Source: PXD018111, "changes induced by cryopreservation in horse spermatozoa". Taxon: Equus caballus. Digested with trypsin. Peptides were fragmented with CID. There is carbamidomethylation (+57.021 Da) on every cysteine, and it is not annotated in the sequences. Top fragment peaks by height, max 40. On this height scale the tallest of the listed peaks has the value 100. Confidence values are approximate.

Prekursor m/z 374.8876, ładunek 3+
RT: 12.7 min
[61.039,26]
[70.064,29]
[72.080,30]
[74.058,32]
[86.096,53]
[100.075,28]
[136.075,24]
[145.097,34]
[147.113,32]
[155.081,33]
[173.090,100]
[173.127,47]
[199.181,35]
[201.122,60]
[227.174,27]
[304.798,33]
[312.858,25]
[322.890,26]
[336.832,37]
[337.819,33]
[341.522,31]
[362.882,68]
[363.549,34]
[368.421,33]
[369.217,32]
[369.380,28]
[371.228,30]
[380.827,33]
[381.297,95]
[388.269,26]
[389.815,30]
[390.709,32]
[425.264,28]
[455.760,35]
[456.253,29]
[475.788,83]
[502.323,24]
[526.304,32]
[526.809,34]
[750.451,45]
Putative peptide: ATTVFNTLKK
Estimated confidence: 95%
Close rivals: none in contention
Modified residues: none
Calculated monoisotopic mass: 1121.6445 Da
Mass error: -3.1 ppm
Intensity explained: 31%
Bonds covered: 4 of 9
Protein match: Sperm equatorial segment protein 1 (SPESP1, A0A9L0RL64)
Protein positions: 326-335
Protein's organism: Equus caballus
Measured neutral mass: 1121.641 Da
Order taken from the database: A1-T2, F5-K9
Matched peaks: immonium V (72.080); immonium L/I (86.096); a2 (145.097); y1 (147.113); b2-H2O (155.081); b2 (173.090); parent-NH3+++ (369.217); y7++ (425.264); y8++ (475.788); y6 (750.451)